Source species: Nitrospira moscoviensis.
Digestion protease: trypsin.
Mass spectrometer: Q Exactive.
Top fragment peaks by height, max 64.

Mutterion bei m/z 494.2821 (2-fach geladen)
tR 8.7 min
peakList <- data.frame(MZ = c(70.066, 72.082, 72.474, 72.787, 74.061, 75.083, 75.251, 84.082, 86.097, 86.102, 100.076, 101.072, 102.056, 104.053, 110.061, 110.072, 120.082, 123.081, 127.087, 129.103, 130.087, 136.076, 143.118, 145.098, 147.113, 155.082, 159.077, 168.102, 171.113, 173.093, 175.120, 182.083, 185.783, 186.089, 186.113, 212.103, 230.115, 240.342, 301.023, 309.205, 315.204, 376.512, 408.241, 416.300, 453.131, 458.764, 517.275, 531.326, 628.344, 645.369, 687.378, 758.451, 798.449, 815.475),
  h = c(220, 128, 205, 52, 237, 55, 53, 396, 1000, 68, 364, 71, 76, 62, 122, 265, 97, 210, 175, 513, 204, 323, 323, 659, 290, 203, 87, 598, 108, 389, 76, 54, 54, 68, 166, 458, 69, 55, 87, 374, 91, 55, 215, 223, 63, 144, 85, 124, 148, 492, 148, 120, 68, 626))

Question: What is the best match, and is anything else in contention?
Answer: ATGLNDRLK
How sure: 0.99
Close rivals: nothing close

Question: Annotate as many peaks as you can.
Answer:
imm(T): 74.061
imm(K-NH3): 84.082
imm(L/I): 86.097
y1-H2O: 129.103
y1-NH3: 130.087
internal GL-CO: 143.118
a2: 145.098
y1: 147.113
b2-H2O: 155.082
internal TG: 159.077
internal GL: 171.113
b2: 173.093
b3-H2O: 212.103
b3: 230.115
y7(2+): 408.241
y3: 416.300
y8(2+): 458.764
y4: 531.326
y5-NH3: 628.344
y5: 645.369
y6: 758.451
y7-NH3: 798.449
y7: 815.475

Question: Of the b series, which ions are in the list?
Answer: b2 and b3.